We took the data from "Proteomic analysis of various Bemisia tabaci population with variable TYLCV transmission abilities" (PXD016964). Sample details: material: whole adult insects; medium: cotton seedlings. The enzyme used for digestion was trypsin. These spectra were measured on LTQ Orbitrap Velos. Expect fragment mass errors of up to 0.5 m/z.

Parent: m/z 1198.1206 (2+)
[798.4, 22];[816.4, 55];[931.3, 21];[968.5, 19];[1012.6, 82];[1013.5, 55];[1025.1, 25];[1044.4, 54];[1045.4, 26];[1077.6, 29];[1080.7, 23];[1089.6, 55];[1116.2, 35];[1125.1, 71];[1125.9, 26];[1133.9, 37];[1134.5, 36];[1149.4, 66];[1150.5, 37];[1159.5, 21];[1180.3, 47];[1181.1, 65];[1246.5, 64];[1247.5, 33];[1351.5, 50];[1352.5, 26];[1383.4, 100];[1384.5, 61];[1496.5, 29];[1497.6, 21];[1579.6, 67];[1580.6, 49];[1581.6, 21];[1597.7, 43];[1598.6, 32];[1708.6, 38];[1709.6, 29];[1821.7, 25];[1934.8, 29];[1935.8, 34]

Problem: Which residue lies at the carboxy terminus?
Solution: Lysine, i.e. K.

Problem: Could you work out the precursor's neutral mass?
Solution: The expression (m/z − 1.00728) × 2 evaluates to 2394.227 Da.

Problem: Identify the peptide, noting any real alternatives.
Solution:
1. KLEGELQTLHSDLDELLNEAK	99%

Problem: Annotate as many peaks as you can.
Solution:
- b(7)+, 798.4
- y(7)+, 816.4
- y(8)+, 931.3
- b(9)+, 1012.6
- b(9)+ iso1, 1013.5
- b(18)++, 1025.1
- y(9)+, 1044.4
- y(9)+ iso1, 1045.4
- y(19)++, 1077.6
- b(19)++, 1089.6
- b(20)++ or y(20)-H2O++, 1125.1
- y(20)++, 1133.9
- b(10)+, 1149.4
- b(10)+ iso1, 1150.5
- y(10)+, 1159.5
- y(11)+, 1246.5
- y(11)+ iso1, 1247.5
- b(12)+, 1351.5
- b(12)+ iso1, 1352.5
- y(12)+, 1383.4
- y(12)+ iso1, 1384.5
- y(13)+, 1496.5
- y(13)+ iso1, 1497.6
- b(14)+, 1579.6
- b(14)+ iso1, 1580.6
- y(14)+, 1597.7
- y(14)+ iso1, 1598.6
- b(15)+, 1708.6
- b(15)+ iso1, 1709.6
- b(16)+, 1821.7
- b(17)+, 1934.8
- b(17)+ iso1, 1935.8